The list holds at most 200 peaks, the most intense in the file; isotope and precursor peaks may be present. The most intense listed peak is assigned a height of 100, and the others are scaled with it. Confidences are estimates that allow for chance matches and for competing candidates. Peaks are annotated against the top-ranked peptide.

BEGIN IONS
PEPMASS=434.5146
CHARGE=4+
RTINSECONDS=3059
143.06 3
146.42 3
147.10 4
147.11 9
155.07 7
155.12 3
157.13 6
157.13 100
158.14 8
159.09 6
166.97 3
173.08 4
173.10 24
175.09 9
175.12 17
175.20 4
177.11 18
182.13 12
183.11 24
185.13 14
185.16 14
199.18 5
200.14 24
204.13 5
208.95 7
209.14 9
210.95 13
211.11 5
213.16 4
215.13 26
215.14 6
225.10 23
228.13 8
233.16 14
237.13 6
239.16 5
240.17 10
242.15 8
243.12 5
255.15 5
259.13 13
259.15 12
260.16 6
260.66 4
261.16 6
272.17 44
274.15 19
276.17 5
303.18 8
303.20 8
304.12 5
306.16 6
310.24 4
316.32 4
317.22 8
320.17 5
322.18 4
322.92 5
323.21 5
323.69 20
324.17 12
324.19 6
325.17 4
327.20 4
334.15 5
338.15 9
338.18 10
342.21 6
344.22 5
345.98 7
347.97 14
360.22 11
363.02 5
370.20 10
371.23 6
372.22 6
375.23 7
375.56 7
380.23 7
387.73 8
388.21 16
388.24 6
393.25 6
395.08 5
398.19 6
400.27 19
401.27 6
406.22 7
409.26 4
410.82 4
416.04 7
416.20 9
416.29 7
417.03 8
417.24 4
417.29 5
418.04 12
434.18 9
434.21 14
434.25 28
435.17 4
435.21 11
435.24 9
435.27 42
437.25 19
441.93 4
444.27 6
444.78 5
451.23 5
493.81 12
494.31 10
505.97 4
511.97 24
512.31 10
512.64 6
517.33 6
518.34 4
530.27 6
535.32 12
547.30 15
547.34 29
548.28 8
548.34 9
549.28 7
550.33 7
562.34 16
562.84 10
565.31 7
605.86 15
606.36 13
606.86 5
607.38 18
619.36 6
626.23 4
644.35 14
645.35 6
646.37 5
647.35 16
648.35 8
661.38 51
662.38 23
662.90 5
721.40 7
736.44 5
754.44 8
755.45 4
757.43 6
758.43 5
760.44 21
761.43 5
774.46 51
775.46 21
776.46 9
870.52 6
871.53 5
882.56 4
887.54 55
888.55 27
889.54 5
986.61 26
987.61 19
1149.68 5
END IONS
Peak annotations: y1 (175.12), y2 (272.17), y3 (400.27), y4 (547.34), y5 (661.38), y6 (774.46), y6^2+ (387.73), y7 (887.54), y7^2+ (444.27), y8 (986.61), y8^2+ (493.81), y9^2+ (562.34), y9^3+ (375.23), y10^2+ (605.86), y11^3+ (441.93), b2 (185.13), y2-NH3 (255.15), y5-NH3 (644.35), y6-NH3 (757.43), y7-NH3 (870.52), a2 (157.13), LSH-H2O internal (320.17), SHV internal (324.17), LSH internal (338.18), VLSH internal (437.25), a2 iso1 (158.14), SHV internal iso1 (325.17), y9^3+ iso1 (375.56), y6^2+ iso1 (388.24), y3 iso1 (401.27), y7^2+ iso1 (444.78), y8^2+ iso1 (494.31), y4 iso1 (548.34), y9^2+ iso1 (562.84), y10^2+ iso1 (606.36), y10^2+ iso2 (606.86), y5-NH3 iso1 (645.35), y5 iso1 (662.38), y6-NH3 iso1 (758.43), y6 iso1 (775.46), y6 iso2 (776.46), y7-NH3 iso1 (871.53), y7 iso1 (888.55), y7 iso2 (889.54), y8 iso1 (987.61)
Candidate peptides:
1. AIQVLSHVLLNFKPR 0.99
Chemical formula: C81H135N23O19 | Calculated mass: 1734.0305 Da | Intensity explained: 42% | Cleavages seen: 12 of 14 | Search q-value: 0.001 | Precursor neutral mass: 1734.029 Da | Peptide ends: one end was not made by the enzyme | Residues whose order the peaks leave open: A1-I2, Q3-V4

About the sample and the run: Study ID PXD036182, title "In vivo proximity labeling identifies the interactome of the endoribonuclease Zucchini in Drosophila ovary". The biological source of the sample is Drosophila melanogaster. Recorded for this sample: material: ovary; extract: streptavidin-enriched biotinylated peptides. For digestion, trypsin was used. Instrument and fragmentation method: Orbitrap Eclipse, HCD.